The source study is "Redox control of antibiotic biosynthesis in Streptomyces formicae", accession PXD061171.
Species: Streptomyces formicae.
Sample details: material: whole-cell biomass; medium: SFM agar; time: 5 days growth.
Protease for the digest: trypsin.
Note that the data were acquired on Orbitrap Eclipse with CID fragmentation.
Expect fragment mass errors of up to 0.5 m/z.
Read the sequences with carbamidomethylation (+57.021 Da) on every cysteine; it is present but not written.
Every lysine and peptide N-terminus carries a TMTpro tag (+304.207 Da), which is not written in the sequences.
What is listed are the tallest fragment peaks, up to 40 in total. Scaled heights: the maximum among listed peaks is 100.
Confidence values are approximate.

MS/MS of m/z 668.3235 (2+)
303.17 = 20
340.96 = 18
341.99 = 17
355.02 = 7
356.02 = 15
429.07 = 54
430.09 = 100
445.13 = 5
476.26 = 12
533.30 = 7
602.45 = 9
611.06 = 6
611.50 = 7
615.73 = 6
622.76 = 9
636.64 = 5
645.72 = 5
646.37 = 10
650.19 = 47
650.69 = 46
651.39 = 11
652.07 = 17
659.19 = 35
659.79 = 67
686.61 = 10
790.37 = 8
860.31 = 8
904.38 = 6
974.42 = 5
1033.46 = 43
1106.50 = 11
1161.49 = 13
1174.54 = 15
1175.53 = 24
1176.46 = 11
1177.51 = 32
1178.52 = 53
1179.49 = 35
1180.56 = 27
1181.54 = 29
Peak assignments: 659.79 is prec-H2O++; 1033.46 is b_7; 303.17 is y_2; 1161.49 is b_8; 476.26 is b_2; 790.37 is b_5; 860.31 is y_7; 533.30 is b_3; 904.38 is b_6; 974.42 is y_8
Candidates: {"GNGPCNEQR": "99%"}
PTMs: only the fixed ones
Bond coverage: 7 of 8
Organism: Streptomyces formicae
Order not shown by the fragments: P4-C5